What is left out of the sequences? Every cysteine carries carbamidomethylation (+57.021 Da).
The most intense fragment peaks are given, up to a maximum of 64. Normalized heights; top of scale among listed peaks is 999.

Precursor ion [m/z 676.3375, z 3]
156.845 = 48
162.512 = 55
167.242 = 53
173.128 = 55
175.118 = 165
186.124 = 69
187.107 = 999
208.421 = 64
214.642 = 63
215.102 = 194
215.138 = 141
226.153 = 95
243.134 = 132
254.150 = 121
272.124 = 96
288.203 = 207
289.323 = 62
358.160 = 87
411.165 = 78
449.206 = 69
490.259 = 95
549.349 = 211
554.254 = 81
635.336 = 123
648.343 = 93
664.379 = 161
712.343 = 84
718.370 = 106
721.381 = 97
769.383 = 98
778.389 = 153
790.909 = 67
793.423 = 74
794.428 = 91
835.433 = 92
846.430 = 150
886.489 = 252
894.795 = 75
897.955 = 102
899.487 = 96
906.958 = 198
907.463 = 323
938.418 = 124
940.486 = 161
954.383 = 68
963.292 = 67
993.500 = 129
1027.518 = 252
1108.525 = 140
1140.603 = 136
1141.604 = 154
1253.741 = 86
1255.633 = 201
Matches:
- DVGSIDGKDISFEDFRVK - 99%
Mods: none
Bond coverage: 10 of 17
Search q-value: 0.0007
From protein: Periplasmic chaperone PpiD (Fjoh_1415, A5FK18)
Position in protein: 42-59
Organism: Flavobacterium johnsoniae
Observed mass: 2025.991 Da
Order taken from the database: D1-V2, S4-I5, D6-K8, F15-K18
Peak labels: 186.124 [internal-GK] | 187.107 [a2] | 215.102 [b2] | 272.124 [b3] | 549.349 [y4] | 664.379 [y5] | 769.383 [y13-18^2+] | 778.389 [y13^2+] | 793.423 [y6] | 897.955 [y16-18^2+] | 906.958 [y16^2+] | 907.463 [y16^2+ 13C] | 940.486 [y7] | 1027.518 [y8] | 1140.603 [y9] | 1141.604 [y9 13C] | 1255.633 [y10]

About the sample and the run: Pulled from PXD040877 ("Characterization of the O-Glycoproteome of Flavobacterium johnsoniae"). Material from Flavobacterium johnsoniae UW101 was analysed. Cells fractionated into membrane, soluble and culture fluid; SDS-PAGE, 12 gel bands excised, in-gel trypsin digestion; label-free LC-MS/MS on Orbitrap Fusion Lumos. The peptides come from proteins digested with trypsin. Mass spectrometer: Orbitrap Fusion Lumos.